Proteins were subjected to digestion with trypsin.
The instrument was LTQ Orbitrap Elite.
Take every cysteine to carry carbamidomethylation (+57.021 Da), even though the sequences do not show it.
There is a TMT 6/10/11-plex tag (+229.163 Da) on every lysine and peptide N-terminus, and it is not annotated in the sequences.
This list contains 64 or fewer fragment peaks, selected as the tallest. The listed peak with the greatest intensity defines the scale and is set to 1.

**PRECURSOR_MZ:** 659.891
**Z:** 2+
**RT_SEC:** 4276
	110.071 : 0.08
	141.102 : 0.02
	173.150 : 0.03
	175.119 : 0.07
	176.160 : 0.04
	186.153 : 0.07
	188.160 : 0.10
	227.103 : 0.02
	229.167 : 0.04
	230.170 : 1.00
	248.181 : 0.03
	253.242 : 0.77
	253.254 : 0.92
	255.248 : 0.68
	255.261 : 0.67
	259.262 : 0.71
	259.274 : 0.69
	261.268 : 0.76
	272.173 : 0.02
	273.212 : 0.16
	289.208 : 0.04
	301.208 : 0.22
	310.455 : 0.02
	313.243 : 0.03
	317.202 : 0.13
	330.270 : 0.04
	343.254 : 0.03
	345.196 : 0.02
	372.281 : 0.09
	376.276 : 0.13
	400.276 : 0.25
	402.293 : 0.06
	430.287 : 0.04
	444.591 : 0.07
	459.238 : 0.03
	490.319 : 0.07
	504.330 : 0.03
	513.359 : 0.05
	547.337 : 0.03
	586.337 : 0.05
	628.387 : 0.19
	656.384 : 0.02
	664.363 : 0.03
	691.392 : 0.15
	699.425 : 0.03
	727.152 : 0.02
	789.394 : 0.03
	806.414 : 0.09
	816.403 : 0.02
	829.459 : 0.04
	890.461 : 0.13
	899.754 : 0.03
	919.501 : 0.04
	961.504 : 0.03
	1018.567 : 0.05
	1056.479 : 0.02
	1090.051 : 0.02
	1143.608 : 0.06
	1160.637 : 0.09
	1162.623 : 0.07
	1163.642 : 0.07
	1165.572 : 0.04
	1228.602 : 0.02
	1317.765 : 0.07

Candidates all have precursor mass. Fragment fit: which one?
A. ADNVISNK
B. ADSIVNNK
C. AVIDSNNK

The answer is C, AVIDSNNK. Ion matches (b and y): 5 for A, 5 for B and 11 for C.

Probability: 0.99
Ions assigned:
230.170: tag ion
400.276: b2
301.208: b1
628.387: b4
273.212: a1
691.392: y4
376.276: y1
372.281: a2
806.414: y5
490.319: y2
513.359: b3
1018.567: y7
829.459: b6
919.501: y6
789.394: y5-NH3